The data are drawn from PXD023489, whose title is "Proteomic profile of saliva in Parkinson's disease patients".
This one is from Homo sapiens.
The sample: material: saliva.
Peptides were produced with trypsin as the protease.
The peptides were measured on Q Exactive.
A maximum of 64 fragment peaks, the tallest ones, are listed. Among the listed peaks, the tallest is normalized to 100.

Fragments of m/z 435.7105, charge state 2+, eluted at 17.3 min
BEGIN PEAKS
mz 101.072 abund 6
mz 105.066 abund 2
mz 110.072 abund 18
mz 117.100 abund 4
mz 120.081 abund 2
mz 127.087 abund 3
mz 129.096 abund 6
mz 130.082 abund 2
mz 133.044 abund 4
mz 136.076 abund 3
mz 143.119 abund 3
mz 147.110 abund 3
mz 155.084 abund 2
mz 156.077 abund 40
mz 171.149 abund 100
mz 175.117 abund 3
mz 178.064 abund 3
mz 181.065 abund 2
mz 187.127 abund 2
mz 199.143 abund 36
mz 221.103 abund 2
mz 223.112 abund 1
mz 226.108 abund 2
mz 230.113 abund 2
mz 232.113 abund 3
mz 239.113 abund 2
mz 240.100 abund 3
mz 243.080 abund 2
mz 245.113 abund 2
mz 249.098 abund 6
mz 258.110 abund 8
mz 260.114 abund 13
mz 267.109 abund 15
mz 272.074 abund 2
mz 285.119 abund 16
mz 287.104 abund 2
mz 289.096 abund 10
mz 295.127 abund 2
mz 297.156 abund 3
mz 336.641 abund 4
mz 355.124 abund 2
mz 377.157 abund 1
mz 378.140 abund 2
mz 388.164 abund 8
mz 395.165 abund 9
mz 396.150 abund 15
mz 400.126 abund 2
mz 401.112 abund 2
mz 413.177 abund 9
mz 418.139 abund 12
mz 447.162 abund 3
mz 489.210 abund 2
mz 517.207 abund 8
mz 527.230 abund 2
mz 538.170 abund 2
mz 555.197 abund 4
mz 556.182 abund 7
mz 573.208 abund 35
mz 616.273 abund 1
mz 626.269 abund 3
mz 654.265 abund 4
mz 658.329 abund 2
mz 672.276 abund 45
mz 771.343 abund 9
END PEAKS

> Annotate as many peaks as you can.
m/z 156.077: y1
m/z 285.119: y2
m/z 413.177: y3
m/z 573.208: y4
m/z 287.104: y4²⁺
m/z 672.276: y5
m/z 336.641: y5²⁺
m/z 771.343: y6
m/z 199.143: b2
m/z 267.109: y2-H2O
m/z 395.165: y3-H2O
m/z 396.150: y3-NH3
m/z 555.197: y4-H2O
m/z 556.182: y4-NH3
m/z 654.265: y5-H2O
m/z 171.149: a2
m/z 230.113: int QE-CO
m/z 258.110: int QE
m/z 289.096: int C[Carbamidomethyl]Q
m/z 388.164: int VC[Carbamidomethyl]Q
m/z 400.126: int C[Carbamidomethyl]QE-H2O
m/z 418.139: int C[Carbamidomethyl]QE
m/z 517.207: int VC[Carbamidomethyl]QE
m/z 110.072: immonium H
m/z 133.044: immonium C(cam)

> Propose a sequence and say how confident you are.
VVVC[Carbamidomethyl]QEH [99%]

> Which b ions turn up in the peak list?
b2.

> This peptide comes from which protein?
IgGFc-binding protein (FCGBP, Q9Y6R7), residues 2817 to 2823.